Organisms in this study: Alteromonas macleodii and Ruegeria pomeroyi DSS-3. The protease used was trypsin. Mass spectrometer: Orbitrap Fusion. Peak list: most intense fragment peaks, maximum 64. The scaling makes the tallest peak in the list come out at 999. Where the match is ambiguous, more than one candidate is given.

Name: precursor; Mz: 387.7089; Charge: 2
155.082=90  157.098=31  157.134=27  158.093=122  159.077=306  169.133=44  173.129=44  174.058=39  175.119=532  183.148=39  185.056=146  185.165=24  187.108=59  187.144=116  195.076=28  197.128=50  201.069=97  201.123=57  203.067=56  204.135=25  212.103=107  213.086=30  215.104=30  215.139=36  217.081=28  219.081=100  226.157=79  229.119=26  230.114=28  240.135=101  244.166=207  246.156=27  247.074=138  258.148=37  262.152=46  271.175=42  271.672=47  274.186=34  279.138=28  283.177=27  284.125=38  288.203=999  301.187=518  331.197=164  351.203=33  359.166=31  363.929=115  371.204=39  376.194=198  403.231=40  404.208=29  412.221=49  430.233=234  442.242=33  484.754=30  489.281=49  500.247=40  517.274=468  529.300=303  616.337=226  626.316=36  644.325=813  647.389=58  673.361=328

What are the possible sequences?
TGVNDIR (confidence 99%)

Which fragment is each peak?
157.098 internal-GV
158.093 y1-NH3
159.077 b2
175.119 y1
201.123 internal-DI-CO
229.119 internal-DI
240.135 b3-H2O
258.148 b3
271.175 y2-NH3
288.203 y2
403.231 y3
500.247 y4-NH3
517.274 y4
616.337 y5
673.361 y6

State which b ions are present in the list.
b2 and b3.

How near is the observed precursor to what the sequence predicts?
Calculation gives m/z 387.7089, hence an error of +0.1 ppm.

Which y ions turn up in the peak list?
y1, y2, y3, y4, y5 and y6.

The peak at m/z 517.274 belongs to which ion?
The identity of the m/z 517.274 peak is y4: the last 4 residues (NDIR), charge 1+.